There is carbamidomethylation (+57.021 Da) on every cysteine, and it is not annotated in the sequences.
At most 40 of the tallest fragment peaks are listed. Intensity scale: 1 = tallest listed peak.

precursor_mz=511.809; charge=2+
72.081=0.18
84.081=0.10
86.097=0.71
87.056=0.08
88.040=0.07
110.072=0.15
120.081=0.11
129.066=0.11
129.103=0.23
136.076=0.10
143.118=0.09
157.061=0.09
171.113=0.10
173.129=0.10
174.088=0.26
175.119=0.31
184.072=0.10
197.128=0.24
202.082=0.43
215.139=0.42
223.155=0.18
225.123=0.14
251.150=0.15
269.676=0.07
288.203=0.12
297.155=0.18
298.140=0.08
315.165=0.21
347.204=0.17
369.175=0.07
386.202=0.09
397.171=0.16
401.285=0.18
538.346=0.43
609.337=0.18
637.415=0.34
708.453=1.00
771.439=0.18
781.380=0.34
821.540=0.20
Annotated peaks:
y1 +R 175.119
y2 +I 288.203
y3 +I 401.285
y4 +H 538.346
y4²⁺ 269.676
y5 +V 637.415
y6 +A 708.453
y7 +I 821.540
b2 +NS 202.082
b3 +I 315.165
b4 +A 386.202
b2-H2O 184.072
b3-H2O 297.155
b3-NH3 298.140
b4-NH3 369.175
a1 87.056
a2 174.088
internal AV-CO 143.118
internal AV 171.113
internal HI-CO 223.155
internal HI 251.150
immonium V 72.081
immonium L/I 86.097
immonium H 110.072
Suggested sequence: NSIAVHIIR, probability 99%
Formula: C45H79N15O12
Calculated monoisotopic mass: 1021.6033 Da
Cleavages seen: 7 of 8
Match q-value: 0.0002
Precursor neutral mass: 1021.603 Da
Residues the ladder does not order: N1-S2

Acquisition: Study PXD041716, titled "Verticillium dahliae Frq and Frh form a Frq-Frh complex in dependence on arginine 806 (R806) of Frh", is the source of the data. This sample is of Verticillium dahliae JR2 origin. Recorded for this sample: strain: JR2; material: mycelium; medium: simulated xylem medium; time: 2 days; extract: GFP pull-down eluate. Proteins were digested with trypsin. Data were collected on Q Exactive HF. Charge deconvolution was applied to those fragments whose charge was readable.